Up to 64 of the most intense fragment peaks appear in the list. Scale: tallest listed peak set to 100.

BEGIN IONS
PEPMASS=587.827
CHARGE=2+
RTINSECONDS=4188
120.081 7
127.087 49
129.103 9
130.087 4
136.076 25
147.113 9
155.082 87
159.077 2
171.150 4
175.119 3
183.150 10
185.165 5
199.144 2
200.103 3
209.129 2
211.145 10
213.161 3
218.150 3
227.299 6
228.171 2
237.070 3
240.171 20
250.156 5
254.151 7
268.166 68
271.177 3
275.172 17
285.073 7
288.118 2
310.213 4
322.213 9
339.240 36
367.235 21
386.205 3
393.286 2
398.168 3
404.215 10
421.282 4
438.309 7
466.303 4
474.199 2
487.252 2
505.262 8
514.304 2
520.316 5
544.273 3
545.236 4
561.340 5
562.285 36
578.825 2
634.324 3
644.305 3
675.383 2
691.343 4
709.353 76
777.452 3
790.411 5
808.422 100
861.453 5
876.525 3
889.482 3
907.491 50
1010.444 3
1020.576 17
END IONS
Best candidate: GPLVVFGTEGAK
Chance of being right: 0.99
PTMs: none
Formula: C54H87N13O16
Intensity explained: 86%
Bond coverage: 10 of 11
Neutral mass: 1173.639 Da
Residues whose order the peaks leave open: G1-P2
Assignments: immonium F at 120.081, a2 at 127.087, y1-H2O at 129.103, y1-NH3 at 130.087, y1 at 147.113, b2 at 155.082, int(GT) at 159.077, int(VV-CO) at 171.150, int(PL-CO) at 183.150, int(LV-CO) at 185.165, int(VV) at 199.144, int(PL) at 211.145, int(LV) at 213.161, y2 at 218.150, a3 at 240.171, b3-H2O at 250.156, b3 at 268.166, y3 at 275.172, int(GTE) at 288.118, int(PLV) at 310.213, a4 at 339.240, b4 at 367.235, y4-H2O at 386.205, y4 at 404.215, a5 at 438.309, b5 at 466.303, y5-H2O at 487.252, y5 at 505.262, y6-H2O at 544.273, y6 at 562.285, prec-H2O^2+ at 578.825, y7-H2O at 691.343, y7 at 709.353, y8-H2O at 790.411, y8 at 808.422, y9-H2O at 889.482, y9 at 907.491, y10 at 1020.576

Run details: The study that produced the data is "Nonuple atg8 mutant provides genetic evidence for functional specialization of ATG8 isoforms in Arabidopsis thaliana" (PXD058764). The analysed material came from Arabidopsis thaliana. Sample details: strain: Col-0; material: seedlings, 7-day-old; extract: streptavidin pull-down of biotinylated proteins, on-bead trypsin digest. Digestion protease: trypsin. These are HCD spectra acquired on Orbitrap Exploris 480.